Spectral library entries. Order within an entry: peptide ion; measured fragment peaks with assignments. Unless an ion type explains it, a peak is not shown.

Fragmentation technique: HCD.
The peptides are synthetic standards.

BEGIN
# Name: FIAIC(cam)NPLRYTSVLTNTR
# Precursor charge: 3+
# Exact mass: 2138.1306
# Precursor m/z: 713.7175
        mass    rel. int.        label
--------------------------------------
     120.081           96   F immonium
     133.043            8 C(cam) immonium
     136.076           24   Y immonium
     157.134           15    int IA-CO
     158.092            6       y1-NH3
     175.119           23           y1
     183.149            9    int PL-CO
     185.128            8       int IA
     211.143            5       int PL
     215.139            6       int LT
     233.164          100           a2
     261.159           40           b2
     275.080            8  int C(cam)N
     332.197           16           b3
     373.184            5       y3-NH3
     491.259            9           y4
     604.343           12           y5
     702.386            6    y12-NH3++
     703.406            6           y6
     710.899           19        y12++
     767.914           14        y13++
     790.441           12           y7
     839.425            7    y14-NH3++
     847.936           38        y14++
     891.495           10           y8
     904.472           24        y15++
     931.490            9    y16-NH3++
     939.996           88        y16++
     996.545            6        y17++
    1054.551           16           y9
    1403.775            8      y12-NH3
END
Assignment confidence: secure